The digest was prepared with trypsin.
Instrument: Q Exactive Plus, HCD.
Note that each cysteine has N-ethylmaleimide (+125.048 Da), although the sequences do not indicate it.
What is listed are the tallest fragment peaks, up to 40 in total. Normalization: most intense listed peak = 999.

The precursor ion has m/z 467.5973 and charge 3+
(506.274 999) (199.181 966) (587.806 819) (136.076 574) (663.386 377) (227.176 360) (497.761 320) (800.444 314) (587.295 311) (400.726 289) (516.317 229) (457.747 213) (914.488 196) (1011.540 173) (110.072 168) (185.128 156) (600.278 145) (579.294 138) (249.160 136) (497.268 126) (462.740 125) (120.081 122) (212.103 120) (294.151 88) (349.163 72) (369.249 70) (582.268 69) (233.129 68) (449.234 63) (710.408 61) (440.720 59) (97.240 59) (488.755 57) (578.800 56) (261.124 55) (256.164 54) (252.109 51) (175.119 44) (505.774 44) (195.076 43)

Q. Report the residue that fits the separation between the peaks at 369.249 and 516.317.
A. Measured gap 147.068 versus residue mass 147.068: a match to phenylalanine (F).

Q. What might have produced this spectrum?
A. LLYPNHFFLAR[+10.0083], confident, 99%

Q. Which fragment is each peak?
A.
y1 185.128
y2 256.164
y3 369.249
y4 516.317
y5 663.386
y6 800.444
y6++ 400.726
y7 914.488
y7++ 457.747
y8 1011.540
y8++ 506.274
y9++ 587.806
b2 227.176
y7-NH3++ 449.234
y8-NH3++ 497.761
y9-NH3++ 579.294
a2 199.181
int. PN 212.103
int. YP-CO 233.129
int. NH 252.109
int. YP 261.124
int. PNH 349.163
H immonium 110.072
F immonium 120.081
Y immonium 136.076

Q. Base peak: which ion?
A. The peak at m/z 506.274 belongs to y8++, i.e. the last 8 residues (PNHFFLAR), charge 2+.

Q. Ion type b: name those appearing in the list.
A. b2.

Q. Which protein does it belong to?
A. protein-serine/threonine phosphatase (PpD3, Q9VH81), residues 313 to 323.